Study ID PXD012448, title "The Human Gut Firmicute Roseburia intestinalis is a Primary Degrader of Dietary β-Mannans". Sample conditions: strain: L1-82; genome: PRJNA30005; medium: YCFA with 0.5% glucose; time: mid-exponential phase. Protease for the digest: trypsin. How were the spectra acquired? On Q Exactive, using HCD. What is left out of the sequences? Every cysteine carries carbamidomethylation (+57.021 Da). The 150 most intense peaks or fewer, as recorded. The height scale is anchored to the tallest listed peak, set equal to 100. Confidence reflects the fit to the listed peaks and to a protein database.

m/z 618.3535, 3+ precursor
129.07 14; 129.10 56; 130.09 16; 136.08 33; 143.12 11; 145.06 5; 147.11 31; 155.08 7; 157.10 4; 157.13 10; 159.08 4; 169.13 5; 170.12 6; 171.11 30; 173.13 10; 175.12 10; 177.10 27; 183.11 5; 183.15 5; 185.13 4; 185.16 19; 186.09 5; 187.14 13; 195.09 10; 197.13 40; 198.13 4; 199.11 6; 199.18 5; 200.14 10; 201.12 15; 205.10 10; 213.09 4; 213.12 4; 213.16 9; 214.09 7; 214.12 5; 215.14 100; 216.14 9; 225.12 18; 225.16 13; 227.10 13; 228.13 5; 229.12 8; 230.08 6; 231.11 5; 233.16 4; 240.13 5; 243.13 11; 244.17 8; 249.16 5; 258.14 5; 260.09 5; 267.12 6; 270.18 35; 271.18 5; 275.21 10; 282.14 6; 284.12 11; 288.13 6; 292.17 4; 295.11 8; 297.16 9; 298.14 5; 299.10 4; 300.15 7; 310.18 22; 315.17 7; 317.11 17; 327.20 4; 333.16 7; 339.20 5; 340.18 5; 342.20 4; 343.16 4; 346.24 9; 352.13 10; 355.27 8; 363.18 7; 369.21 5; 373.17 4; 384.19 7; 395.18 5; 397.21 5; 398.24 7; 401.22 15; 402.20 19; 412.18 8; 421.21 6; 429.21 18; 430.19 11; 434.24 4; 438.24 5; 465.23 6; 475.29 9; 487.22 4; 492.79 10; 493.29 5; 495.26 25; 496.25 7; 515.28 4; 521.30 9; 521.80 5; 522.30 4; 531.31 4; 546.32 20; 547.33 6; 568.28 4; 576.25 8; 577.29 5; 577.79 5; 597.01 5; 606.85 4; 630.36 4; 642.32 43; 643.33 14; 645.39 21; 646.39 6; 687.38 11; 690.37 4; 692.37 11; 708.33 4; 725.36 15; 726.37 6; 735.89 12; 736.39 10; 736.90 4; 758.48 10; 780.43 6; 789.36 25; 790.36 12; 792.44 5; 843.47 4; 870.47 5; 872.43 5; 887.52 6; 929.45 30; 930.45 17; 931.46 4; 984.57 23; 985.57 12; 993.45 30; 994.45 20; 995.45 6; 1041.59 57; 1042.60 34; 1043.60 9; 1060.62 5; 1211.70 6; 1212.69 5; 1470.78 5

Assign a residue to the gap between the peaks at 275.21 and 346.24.
Observed 71.03, residue mass 71.04, matched to alanine (A).

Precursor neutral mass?
1852.039 Da, which is the difference m/z − 1.00728 multiplied by 3.

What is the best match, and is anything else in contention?
IGVISGDGIGPEIVAEAKK 0.99

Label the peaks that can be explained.
129.10 is y1-H2O+, 130.09 is y1-NH3+, 143.12 is a2+, 147.11 is y1+, 171.11 is b2+, 228.13 is int(GIG), 230.08 is int(GDG), 240.13 is int(ISG-H2O), 258.14 is int(ISG), 260.09 is int(SGD), 270.18 is b3+, 271.18 is b3+ iso1, 275.21 is y2+, 284.12 is int(GPE), 317.11 is int(SGDG), 340.18 is int(PEI), 342.20 is int(EIV), 343.16 is int(GDGI), 346.24 is y3+, 373.17 is int(ISGD), 397.21 is int(IGPE), 475.29 is y4+, 492.79 is y9++, 493.29 is y9++ iso1, 521.30 is y10++, 521.80 is y10++ iso1, 522.30 is y10++ iso2, 546.32 is y5+, 547.33 is y5+ iso1, 645.39 is y6+, 646.39 is y6+ iso1, 692.37 is y14++, 735.89 is y15++, 736.39 is y15++ iso1, 736.90 is y15++ iso2, 758.48 is y7+, 792.44 is y16++, 870.47 is y18++, 887.52 is y8+, 984.57 is y9+, 985.57 is y9+ iso1, 1041.59 is y10+, 1042.60 is y10+ iso1, 1043.60 is y10+ iso2, 1211.70 is y12+, 1470.78 is y15+
Likely interfering peptide: EIGFM(+15.99)FGQYK, 2+, precursor 618.29. Ions: 243.13 is b2+, 300.15 is b3+, 310.18 is y2+, 438.24 is y3+, 495.26 is y4+, 642.32 is y5+, 789.36 is y6+, 993.45 is y8+